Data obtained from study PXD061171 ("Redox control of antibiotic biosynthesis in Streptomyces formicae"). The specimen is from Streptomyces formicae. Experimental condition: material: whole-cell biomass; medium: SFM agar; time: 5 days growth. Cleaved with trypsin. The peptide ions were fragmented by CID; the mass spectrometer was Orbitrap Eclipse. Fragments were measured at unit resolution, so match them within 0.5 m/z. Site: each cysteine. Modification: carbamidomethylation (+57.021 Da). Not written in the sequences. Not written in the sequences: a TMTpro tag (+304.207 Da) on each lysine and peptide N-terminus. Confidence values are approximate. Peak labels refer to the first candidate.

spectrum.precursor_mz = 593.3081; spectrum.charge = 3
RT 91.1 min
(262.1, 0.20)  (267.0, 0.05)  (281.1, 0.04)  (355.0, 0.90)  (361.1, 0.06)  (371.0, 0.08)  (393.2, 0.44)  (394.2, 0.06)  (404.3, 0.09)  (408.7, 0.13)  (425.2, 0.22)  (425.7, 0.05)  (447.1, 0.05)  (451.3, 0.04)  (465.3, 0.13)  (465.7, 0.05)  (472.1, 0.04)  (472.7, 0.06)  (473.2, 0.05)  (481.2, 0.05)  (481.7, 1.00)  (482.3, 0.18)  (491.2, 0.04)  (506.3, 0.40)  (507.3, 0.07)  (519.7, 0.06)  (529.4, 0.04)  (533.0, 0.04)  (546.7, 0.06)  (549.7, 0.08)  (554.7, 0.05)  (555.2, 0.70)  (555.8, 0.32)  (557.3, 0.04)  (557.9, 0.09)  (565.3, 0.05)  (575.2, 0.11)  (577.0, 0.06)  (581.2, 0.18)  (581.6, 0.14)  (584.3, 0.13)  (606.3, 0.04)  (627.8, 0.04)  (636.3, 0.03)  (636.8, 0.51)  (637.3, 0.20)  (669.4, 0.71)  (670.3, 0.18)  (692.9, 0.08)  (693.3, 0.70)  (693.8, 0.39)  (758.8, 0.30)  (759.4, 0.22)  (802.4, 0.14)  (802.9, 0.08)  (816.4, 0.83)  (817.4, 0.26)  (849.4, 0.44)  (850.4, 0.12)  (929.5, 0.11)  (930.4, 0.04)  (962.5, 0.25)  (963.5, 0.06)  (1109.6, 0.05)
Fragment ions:
262.1	y2
393.2	y3
506.3	y4
669.4	y5
816.4	y6
408.7	y6^2
929.5	y7
465.3	y7^2
529.4	y8^2
404.3	b1
491.2	b2
606.3	b3
849.4	b5
962.5	b6
481.7	b6^2
1109.6	b7
555.2	b7^2
636.8	b8^2
693.3	b9^2
758.8	b10^2
802.4	b11^2
627.8	b8-H2O^2
394.2	y3 iso1
507.3	y4 iso1
670.3	y5 iso1
817.4	y6 iso1
850.4	b5 iso1
930.4	y7 iso1
963.5	b6 iso1
Possible peptides:
* VSDDQLFYLMSR: 99%
Modified residues: only the fixed ones; Elemental formula: C73[13C]7H125N17[15N]2O24S; Mass error: -0.9 ppm; Matched intensity: 65%; Bonds covered: 11 of 11; Source protein: Iron-sulfur cluster assembly protein SufB (KY5_1846c, A0A291Q605); Protein positions: 419-430; Precursor neutral mass: 1776.902 Da